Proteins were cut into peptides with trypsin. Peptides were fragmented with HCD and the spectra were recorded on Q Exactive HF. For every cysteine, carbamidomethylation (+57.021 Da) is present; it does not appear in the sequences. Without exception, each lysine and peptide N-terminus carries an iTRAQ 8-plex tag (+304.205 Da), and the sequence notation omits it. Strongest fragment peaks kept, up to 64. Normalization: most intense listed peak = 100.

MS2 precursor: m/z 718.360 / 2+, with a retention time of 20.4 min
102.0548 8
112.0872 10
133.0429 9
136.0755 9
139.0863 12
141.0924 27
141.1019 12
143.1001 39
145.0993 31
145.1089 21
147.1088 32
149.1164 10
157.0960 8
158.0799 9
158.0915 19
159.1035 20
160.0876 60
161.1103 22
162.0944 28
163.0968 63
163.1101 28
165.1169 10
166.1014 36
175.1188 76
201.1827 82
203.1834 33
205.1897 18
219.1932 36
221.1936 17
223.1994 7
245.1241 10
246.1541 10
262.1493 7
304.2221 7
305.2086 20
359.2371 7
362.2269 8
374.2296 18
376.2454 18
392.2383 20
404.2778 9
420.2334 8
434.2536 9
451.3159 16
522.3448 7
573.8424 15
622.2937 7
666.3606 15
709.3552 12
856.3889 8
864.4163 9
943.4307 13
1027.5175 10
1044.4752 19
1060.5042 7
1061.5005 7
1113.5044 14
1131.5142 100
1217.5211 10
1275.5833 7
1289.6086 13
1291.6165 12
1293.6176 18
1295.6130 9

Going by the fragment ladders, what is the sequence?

Precursor m/z 718.360, charge 2+, neutral mass 1434.705 Da.

y series | from C-terminus | start H2O + H+ (19.018):
y1 175.1188: +156.1010 = R
y2 262.1493: +87.0305 = S
y(n) 622.2937: +360.1444 = a gap that this step does not resolve
y(n) 856.3889: +234.0952 = tentatively A + Y, or F + S, or H + P, order unknown
y(n) 943.4307: +87.0418 = S
y(n) 1044.4752: +101.0445 = T
How far from the last y ion to MH+? 391.24 = S with the terminal +304.21

b series from the N-terminal end, starting value H+ (1.007):
b1 392.2383: +391.2310 = S with the terminal +304.21
b(n) 1061.5005: +669.2622 = a gap that this step does not resolve
Spacing between the final b ion and MH+ minus water: 356.20 = a gap that this step does not resolve

Across the two ladders, b 1061.5005 to the complement of y 622.2937: 247.07 = tentatively C(+57.02) + S, order unknown
Across the two ladders, b 1061.5005 to the complement of y 262.1493: 113.07 = L/I

The steps fix STS[234.0952 Da][247.07 Da]LSR, where a mass stands for residues that they leave open. Leu and Ile weigh the same, so both are written L.

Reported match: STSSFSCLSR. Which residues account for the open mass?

234.0952 Da is SF, whose residues add up to 234.100.
247.07 Da is SC(cam), whose residues add up to 247.063.
The whole peptide comes to 1434.708 Da, against 1434.705 measured.

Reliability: confident
Fragment assignments: 175.1188 is y(1); 392.2383 is b(1); 305.2086 is tag ion; 1044.4752 is y(9); 158.0915 is y(1)-17; 943.4307 is y(8); 709.3552 is p-18^2; 112.0872 is immonium R-17; 245.1241 is y(2)-17; 133.0429 is immonium C(cam); 856.3889 is y(7); 622.2937 is y(5); 1061.5005 is b(7); 262.1493 is y(2)